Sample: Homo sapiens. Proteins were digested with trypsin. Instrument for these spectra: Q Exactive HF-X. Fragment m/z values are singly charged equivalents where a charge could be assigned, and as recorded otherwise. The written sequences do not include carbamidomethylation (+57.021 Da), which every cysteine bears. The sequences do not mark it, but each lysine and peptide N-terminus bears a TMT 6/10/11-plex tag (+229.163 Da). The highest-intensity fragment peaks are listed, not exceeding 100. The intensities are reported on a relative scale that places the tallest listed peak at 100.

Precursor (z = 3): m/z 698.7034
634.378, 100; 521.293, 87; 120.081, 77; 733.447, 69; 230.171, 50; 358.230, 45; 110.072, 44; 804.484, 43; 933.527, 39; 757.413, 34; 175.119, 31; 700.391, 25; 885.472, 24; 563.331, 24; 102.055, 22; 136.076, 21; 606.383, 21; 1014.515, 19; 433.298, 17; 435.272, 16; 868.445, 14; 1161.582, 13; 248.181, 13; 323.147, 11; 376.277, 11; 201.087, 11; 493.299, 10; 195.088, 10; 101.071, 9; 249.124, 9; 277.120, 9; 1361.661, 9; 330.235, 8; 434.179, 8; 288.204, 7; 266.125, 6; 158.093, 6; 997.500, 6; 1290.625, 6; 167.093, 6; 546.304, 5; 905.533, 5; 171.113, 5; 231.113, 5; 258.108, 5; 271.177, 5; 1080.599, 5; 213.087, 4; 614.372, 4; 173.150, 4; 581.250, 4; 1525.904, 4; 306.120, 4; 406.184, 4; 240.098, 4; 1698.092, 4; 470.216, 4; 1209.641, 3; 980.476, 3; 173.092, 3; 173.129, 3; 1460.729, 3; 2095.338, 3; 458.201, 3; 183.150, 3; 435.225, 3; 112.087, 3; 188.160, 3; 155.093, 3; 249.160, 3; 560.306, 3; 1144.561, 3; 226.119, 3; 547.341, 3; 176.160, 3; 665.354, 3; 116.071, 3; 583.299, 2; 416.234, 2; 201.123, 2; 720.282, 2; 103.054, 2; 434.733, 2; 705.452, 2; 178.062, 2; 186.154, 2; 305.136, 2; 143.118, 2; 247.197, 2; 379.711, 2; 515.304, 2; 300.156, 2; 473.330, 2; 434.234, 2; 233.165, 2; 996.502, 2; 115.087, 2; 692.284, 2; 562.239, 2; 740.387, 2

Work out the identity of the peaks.
immonium Q = 101.071 | immonium E = 102.055 | immonium H = 110.072 | immonium R-NH3 = 112.087 | immonium F = 120.081 | immonium Y = 136.076 | internal VA-CO = 143.118 | y1-NH3 = 158.093 | internal GH-CO = 167.093 | internal VA = 171.113 | internal AE-CO = 173.092 | y1 = 175.119 | internal GH = 195.088 | internal AE = 201.087 | cleaved tag = 230.171 | internal EQ-H2O = 240.098 | internal EF-CO = 249.124 | internal EQ = 258.108 | internal HQ = 266.125 | y2-NH3 = 271.177 | internal EF = 277.120 | y2 = 288.204 | internal VAE = 300.156 | internal QGH = 323.147 | a1 = 330.235 | b1 = 358.230 | y3 = 435.272 | internal GHQF = 470.216 | a2 = 493.299 | b2 = 521.293 | y4-NH3 = 546.304 | y4 = 563.331 | a3 = 606.383 | b3 = 634.378 | y5 = 700.391 | a4 = 705.452 | b4 = 733.447 | y6-NH3 = 740.387 | y6 = 757.413 | b5 = 804.484 | y7-NH3 = 868.445 | y7 = 885.472 | a6 = 905.533 | b6 = 933.527 | y8-H2O = 996.502 | y8 = 1014.515 | b7 = 1080.599 | y9-NH3 = 1144.561 | y9 = 1161.582 | b8 = 1209.641 | y10 = 1290.625 | y11 = 1361.661 | y12 = 1460.729

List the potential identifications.
QYIVAEFEQGHQFLR
Estimated probability: 0.99

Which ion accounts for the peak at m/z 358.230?
For m/z 358.230, the assignment is b1: the first residue (Q), charge 1+.